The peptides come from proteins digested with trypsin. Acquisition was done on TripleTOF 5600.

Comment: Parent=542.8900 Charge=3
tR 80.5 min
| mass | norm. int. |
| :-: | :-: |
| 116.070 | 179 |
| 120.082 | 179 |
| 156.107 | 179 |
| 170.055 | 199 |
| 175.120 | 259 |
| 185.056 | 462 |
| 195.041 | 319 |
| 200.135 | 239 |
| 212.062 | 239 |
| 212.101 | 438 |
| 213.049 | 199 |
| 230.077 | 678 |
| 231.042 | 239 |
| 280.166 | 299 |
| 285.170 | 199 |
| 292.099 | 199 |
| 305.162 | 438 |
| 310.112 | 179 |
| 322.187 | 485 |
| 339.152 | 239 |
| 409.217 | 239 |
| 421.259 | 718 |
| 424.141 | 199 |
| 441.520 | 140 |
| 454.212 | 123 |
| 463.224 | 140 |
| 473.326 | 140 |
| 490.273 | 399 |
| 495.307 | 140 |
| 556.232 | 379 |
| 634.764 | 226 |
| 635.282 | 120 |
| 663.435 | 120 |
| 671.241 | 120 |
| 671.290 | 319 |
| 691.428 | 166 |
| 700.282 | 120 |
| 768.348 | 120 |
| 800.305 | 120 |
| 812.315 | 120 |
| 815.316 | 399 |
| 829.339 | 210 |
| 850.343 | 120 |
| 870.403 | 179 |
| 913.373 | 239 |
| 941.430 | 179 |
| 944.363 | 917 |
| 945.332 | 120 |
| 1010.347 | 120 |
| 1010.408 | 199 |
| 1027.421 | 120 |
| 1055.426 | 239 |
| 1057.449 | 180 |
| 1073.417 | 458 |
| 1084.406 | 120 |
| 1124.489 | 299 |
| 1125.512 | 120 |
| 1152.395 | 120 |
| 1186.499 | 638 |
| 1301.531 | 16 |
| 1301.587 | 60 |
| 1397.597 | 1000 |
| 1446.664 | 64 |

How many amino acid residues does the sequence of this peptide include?
It contains 11 residues.

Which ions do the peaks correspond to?
* 120.082 = immonium F
* 175.120 = y1
* 213.049 = b2-NH3
* 230.077 = b2
* 305.162 = y2-NH3
* 322.187 = y2
* 421.259 = y3
* 812.315 = y4-NH3
* 829.339 = y4
* 944.363 = y5
* 1073.417 = y6
* 1186.499 = y7
* 1397.597 = y9

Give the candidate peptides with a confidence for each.
DNPNIEDC(+305.07)VFR, high

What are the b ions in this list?
b2.

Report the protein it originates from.
Peptidyl-prolyl cis-trans isomerase CYP38, chloroplastic (CYP38, Q9SSA5), residues 249 to 259; number of other genes with the same peptide: 1.

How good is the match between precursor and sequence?
Calculated m/z 542.8889 implies an error of +1.9 ppm.

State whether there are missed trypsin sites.
No missed sites.